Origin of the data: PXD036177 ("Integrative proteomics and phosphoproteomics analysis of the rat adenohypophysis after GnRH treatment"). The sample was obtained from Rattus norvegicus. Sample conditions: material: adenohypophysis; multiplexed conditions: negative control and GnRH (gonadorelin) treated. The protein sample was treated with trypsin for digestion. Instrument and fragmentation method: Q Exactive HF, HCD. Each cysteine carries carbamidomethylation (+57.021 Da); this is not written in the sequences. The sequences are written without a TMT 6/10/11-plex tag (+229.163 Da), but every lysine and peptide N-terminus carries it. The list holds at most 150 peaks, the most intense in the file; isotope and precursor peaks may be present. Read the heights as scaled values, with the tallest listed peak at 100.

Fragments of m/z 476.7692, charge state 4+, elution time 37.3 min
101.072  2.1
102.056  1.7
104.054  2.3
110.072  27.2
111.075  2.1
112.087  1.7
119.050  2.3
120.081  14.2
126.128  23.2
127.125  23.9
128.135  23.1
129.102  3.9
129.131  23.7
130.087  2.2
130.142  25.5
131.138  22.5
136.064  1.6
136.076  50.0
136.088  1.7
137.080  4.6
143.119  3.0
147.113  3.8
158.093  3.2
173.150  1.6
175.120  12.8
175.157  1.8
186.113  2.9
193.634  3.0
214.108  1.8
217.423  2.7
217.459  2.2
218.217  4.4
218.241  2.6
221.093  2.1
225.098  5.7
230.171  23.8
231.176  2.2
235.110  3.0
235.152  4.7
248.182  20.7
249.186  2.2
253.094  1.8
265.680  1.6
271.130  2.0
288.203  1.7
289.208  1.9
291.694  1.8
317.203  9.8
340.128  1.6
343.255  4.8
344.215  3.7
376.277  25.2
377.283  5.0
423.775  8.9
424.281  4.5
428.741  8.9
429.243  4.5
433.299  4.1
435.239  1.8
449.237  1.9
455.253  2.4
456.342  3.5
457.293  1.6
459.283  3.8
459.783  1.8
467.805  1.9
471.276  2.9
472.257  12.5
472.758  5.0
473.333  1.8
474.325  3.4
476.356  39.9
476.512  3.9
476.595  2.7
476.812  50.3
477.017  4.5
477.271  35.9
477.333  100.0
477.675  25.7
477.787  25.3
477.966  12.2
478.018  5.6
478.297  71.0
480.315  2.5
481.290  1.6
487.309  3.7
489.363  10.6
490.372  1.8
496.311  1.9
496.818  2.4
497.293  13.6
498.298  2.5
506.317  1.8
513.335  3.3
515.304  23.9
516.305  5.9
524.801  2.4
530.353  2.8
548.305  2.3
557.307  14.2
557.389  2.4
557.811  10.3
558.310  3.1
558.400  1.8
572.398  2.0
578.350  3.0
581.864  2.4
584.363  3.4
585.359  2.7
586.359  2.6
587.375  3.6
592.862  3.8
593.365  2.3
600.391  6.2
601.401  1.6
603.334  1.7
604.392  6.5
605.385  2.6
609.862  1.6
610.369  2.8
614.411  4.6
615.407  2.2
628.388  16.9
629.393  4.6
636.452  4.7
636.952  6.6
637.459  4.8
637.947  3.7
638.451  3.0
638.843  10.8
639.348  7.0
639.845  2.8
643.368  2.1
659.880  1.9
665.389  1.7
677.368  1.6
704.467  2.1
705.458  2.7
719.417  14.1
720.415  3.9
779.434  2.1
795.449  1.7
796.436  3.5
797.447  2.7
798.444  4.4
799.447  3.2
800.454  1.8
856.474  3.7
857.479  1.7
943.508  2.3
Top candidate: SPTLYGISHDDLK
Probability: 99%
Runners-up: none in contention
Elemental formula: C80[13C]8H140N18[15N]2O26 | Cleavages seen: 10 of 12 | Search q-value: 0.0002 | Observed mass: 1903.048 Da | Order taken from the database: P2-T3, G6-I7
Fragment annotation: imm H = 110.07; imm H 13C = 111.08; reporter ion = 126.13; reporter ion = 127.13; reporter ion = 128.14; reporter ion = 129.13; reporter ion = 130.14; reporter ion = 131.14; imm Y = 136.08; imm Y 13C = 137.08; int(YG) = 221.09; int(SH) = 225.10; tag ion = 230.17; tag ion 13C = 231.18; int(HD) = 253.09; a_1 = 289.21; b_1 = 317.20; int(SHD) = 340.13; y_1 = 376.28; y_1 13C = 377.28; y_5++ = 428.74; y_5++ 13C = 429.24; y_6++ = 472.26; y_6++ 13C = 472.76; a_3 = 487.31; y_2 = 489.36; b_3-H2O = 497.29; b_3-H2O 13C = 498.30; b_3 = 515.30; b_3 13C = 516.31; y_8-H2O++ = 548.31; y_8++ = 557.31; y_8++ 13C = 557.81; y_8++ 13C2 = 558.31; a_4 = 600.39; a_4 13C = 601.40; y_3 = 604.39; b_4 = 628.39; b_4 13C = 629.39; y_9++ = 638.84; y_9++ 13C = 639.35; y_9++ 13C2 = 639.85; y_4 = 719.42; y_4 13C = 720.42; y_5 = 856.47; y_5 13C = 857.48; y_6 = 943.51